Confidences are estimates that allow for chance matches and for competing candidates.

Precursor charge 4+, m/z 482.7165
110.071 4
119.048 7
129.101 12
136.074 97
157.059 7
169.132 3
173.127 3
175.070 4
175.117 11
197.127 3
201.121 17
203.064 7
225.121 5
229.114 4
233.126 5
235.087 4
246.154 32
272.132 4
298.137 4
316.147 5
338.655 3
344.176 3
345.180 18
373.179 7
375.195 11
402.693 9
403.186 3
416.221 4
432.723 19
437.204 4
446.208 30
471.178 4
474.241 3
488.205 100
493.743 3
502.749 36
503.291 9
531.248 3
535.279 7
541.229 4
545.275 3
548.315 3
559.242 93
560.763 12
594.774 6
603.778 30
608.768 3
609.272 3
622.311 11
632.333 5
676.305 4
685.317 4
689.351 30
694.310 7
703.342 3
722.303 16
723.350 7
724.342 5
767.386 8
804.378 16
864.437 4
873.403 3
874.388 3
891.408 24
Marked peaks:
175.117	y1 +R
246.154	y2 +A
375.195	y3 +E
503.291	y4 +K
632.333	y5 +E
689.351	y6 +G
345.180	y6(2+)
804.378	y7 +D
402.693	y7(2+)
891.408	y8 +S
446.208	y8(2+)
502.749	y9(2+) +L
603.778	y11(2+) +SD
272.132	b2 +RD
373.179	b3 +T
488.205	b4 +D
559.242	b5 +A
722.303	b6 +Y
873.403	y8-H2O
874.388	y8-NH3
437.204	y8-H2O(2+)
493.743	y9-H2O(2+)
594.774	y11-H2O(2+)
676.305	y12-H2O(2+)
471.178	b4-NH3
541.229	b5-H2O
531.248	a5
694.310	a6
173.127	internal LS-CO
175.070	internal SD-CO
201.121	internal LS
203.064	internal SD
298.137	internal SDL-H2O
316.147	internal SDL
136.074	imm(Y)
Candidate sequences:
  RDTDAYSDLSDGEKEAR: 99%
Mods: none | Calculated mass: 1926.8555 Da | Precursor mass error: -9.7 ppm | Matched intensity: 80% | Bonds covered: 14 of 16 | From protein: Protein FAM131B (FAM131B, Q86XD5) | Location: 108-124 | Order not fixed by the main ion series: R1-D2, S7-D8

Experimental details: Material from Homo sapiens was analysed. Proteolysis was carried out with trypsin. Fragmentation: HCD.